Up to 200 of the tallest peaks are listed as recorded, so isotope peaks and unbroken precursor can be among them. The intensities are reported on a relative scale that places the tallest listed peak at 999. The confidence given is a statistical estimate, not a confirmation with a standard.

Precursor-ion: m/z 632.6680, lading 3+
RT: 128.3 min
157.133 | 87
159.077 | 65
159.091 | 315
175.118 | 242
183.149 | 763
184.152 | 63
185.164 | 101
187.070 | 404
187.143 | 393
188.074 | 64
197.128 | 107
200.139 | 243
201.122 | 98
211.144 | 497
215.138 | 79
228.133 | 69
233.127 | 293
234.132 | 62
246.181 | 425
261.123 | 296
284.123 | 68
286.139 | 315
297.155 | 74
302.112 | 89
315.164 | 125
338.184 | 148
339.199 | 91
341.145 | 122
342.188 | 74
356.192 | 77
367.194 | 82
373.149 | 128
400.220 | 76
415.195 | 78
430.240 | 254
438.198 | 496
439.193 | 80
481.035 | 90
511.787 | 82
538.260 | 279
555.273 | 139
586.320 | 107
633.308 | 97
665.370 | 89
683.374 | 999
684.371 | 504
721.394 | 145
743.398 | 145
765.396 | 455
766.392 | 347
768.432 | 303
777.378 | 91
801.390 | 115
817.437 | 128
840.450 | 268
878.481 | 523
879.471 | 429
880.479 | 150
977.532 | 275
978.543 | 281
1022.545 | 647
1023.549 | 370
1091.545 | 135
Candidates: {"YPLWDAKPIEPPQDVK": 0.90}
Modifications: none
Molecular formula: C90H134N20O25
Mass error: -0.4 ppm
Bonds covered: 5 of 15
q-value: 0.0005
Source protein: Alpha-2-macroglobulin homolog (PA4489, Q9HVT2)
Protein positions: 183-198
Protein's organism: Pseudomonas aeruginosa
Measured neutral mass: 1894.982 Da
What each peak is: 159.091 (immonium W), 233.127 (a2), 234.132 (a2+i), 246.181 (y2), 261.123 (b2), 315.164 (internal DAK), 341.145 (internal PQD), 342.188 (y6²⁺), 356.192 (b3-H2O), 373.149 (internal WDA), 415.195 (internal LWD), 438.198 (internal PPQD), 511.787 (y9²⁺), 586.320 (y5), 665.370 (y6-H2O), 683.374 (y6), 684.371 (y6+i), 1022.545 (y9), 1023.549 (y9+i)

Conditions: Origin (species): Pseudomonas aeruginosa PAO1. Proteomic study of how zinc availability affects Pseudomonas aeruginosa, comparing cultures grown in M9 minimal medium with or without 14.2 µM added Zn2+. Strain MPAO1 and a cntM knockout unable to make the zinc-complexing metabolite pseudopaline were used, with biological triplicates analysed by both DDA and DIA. Experimental condition: material: cells; medium: M9 minimal medium; time: 16 h (mid-log phase). Peptides were generated by digestion with trypsin. Acquisition was done on Q Exactive.